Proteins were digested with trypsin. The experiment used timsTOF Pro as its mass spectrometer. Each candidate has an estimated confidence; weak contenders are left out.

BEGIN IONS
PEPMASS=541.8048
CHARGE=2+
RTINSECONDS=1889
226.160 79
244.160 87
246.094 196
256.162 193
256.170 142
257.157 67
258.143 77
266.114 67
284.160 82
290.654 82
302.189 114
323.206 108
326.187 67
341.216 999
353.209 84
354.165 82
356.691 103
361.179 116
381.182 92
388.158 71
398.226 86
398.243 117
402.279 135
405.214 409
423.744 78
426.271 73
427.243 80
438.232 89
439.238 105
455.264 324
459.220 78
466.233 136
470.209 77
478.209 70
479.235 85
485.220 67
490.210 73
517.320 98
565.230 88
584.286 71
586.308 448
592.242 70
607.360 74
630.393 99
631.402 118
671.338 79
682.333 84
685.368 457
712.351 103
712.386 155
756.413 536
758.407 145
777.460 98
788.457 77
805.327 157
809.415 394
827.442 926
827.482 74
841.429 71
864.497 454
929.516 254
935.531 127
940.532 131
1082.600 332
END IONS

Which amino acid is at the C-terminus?
Residue: lysine (K).

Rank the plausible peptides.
{"AALAAVMNPPK": 0.99}

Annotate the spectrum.
341.216 (y3) | 455.264 (y4) | 586.308 (y5) | 685.368 (y6) | 756.413 (y7) | 827.442 (y8) | 940.532 (y9) | 256.162 (b3) | 398.243 (b5) | 323.206 (y3-H2O) | 438.232 (y4-NH3) | 1082.600 (precursor)
Apparently also in the isolation window: FASFIDKVR [z=2] - 630.393 (y5) | 777.460 (y6) | 864.497 (y7) | 935.531 (y8)